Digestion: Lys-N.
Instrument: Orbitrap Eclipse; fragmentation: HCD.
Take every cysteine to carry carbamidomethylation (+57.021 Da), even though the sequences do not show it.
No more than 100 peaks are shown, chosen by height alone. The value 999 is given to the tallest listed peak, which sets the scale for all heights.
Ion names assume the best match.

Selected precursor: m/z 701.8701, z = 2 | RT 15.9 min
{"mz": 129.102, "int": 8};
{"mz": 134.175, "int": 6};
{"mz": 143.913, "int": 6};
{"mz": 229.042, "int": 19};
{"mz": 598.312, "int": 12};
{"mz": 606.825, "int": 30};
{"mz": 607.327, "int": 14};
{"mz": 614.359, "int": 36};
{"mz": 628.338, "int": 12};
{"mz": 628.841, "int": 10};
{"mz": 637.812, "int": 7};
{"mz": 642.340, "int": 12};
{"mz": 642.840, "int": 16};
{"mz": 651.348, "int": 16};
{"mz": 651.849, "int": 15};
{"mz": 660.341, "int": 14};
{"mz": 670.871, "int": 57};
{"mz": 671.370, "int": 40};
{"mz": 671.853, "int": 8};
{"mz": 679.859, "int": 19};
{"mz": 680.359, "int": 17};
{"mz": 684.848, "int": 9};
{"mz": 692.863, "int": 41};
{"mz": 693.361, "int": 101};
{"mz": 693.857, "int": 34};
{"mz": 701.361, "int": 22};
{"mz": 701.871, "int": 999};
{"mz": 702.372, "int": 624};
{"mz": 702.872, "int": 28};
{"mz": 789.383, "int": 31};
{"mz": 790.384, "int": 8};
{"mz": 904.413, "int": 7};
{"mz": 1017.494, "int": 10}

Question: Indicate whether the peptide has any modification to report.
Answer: No modifications to list.

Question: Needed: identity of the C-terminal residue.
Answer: Threonine, T.

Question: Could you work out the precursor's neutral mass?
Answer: The m/z less the proton mass (1.00728), all multiplied by 2, is 1401.726 Da.

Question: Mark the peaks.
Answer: 660.341: y6 | 789.383: y7 | 904.413: y8 | 1017.494: y9 | 614.359: b5 | 606.825: b10^2 | 642.340: b11^2 | 598.312: b10-NH3^2 | 692.863: precursor-H2O^2 | 693.361: precursor-NH3^2 | 701.871: precursor^2 | 607.327: b10^2 M+1 | 642.840: b11^2 M+1 | 693.857: precursor-NH3^2 M+1 | 702.372: precursor^2 M+1 | 702.872: precursor^2 M+2 | 790.384: y7 M+1

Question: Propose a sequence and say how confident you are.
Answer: KTRIDEANQRAT
Estimated probability: 0.99
Not ruled out: none

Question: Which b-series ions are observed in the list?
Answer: b5, b10 and b11.

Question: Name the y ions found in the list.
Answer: y6, y7, y8 and y9.

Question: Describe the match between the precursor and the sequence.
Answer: Calculated m/z 701.8735 implies an error of -4.8 ppm.